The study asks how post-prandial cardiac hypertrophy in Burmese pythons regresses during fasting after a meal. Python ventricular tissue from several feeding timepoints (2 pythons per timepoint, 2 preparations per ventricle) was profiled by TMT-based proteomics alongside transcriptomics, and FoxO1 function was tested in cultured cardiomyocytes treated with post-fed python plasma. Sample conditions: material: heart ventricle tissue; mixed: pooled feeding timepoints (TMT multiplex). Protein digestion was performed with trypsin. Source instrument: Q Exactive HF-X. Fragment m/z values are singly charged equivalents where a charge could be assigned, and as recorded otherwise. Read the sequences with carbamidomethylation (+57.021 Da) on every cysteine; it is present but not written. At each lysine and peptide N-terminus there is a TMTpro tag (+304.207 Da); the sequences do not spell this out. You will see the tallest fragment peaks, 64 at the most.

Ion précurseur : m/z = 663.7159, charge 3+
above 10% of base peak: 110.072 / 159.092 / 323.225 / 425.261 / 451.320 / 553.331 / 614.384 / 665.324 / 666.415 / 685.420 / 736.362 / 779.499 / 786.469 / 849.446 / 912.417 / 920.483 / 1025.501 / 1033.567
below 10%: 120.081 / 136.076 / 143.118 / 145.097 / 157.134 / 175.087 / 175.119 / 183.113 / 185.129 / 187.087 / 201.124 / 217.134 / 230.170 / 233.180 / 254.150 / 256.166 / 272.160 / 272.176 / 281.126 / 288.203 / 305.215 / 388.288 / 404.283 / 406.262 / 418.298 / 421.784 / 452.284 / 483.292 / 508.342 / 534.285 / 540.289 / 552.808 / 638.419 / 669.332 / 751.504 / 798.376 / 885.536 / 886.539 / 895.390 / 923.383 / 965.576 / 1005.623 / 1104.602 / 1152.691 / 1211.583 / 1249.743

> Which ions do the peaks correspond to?
451.320: y1+ +K; 614.384: y2+ +Y; 685.420: y3+ +A; 786.469: y4+ +T; 885.536: y5+ +V; 534.285: b2+ +ND; 665.324: b3+ +M; 736.362: b4+ +A; 849.446: b5+ +I; 920.483: b6+ +A; 1033.567: b7+ +L; 1104.602: b8+ +A; 157.134: AI-CO internal; 183.113: VT-H2O internal; 185.129: AI internal; 201.124: VT internal; 254.150: AVT-H2O internal; 256.166: AIA internal; 272.160: AVT internal; 136.076: Y immonium; 305.215: cleaved tag

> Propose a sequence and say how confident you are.
NDMAIALAVTAYK, probability 0.99

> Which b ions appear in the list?
b2, b3, b4, b5, b6, b7 and b8.

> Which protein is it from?
RNA-binding protein RO60 (TROVE2, A0A9F5MZ56), residues 160 to 172.